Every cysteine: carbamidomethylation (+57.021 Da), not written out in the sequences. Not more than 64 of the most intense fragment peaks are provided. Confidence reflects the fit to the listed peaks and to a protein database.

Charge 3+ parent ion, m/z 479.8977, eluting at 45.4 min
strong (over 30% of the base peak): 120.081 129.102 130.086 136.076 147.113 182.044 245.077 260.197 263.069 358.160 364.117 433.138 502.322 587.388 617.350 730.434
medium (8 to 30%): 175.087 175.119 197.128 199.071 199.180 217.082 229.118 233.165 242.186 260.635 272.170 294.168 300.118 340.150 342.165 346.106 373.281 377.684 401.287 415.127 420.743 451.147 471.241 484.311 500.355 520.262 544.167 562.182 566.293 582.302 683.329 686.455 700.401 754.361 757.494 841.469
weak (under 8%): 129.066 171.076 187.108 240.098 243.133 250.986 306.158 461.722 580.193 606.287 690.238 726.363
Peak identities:
- 147.113: y1 +K
- 260.197: y2 +L
- 373.281: y3 +I
- 502.322: y4 +E
- 617.350: y5 +D
- 730.434: y6 +L
- 263.069: b2 +DM[Oxidation]
- 364.117: b3 +T
- 451.147: b4 +S
- 580.193: b5 +E
- 129.102: y1-H2O
- 130.086: y1-NH3
- 242.186: y2-H2O
- 484.311: y4-H2O
- 841.469: y7-NH3
- 420.743: y7-H2O^2
- 199.071: b2-CH4SO
- 300.118: b3-CH4SO
- 346.106: b3-H2O
- 433.138: b4-H2O
- 562.182: b5-H2O
- 690.238: b6-H2O
- 217.082: int(SE)
- 229.118: int(LD)
- 243.133: int(EI)
- 245.077: int(DE)
- 340.150: int(LDE-H2O)
- 358.160: int(LDE)
Match: DM[Oxidation]TSEQLDEILK
Confidence: confident
PTMs: oxidation on M2; Elemental formula: C59H100N14O25S; Explained intensity: 57%; Backbone bonds with an ion: 10 of 11; Precursor neutral mass: 1436.671 Da; Order not shown by the fragments: D1-M2

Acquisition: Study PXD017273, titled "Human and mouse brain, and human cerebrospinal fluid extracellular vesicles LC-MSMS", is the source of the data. Species in the dataset: Homo sapiens and Mus musculus. Proteins were digested with trypsin. Peptides were fragmented with HCD and the spectra were recorded on Q Exactive HF.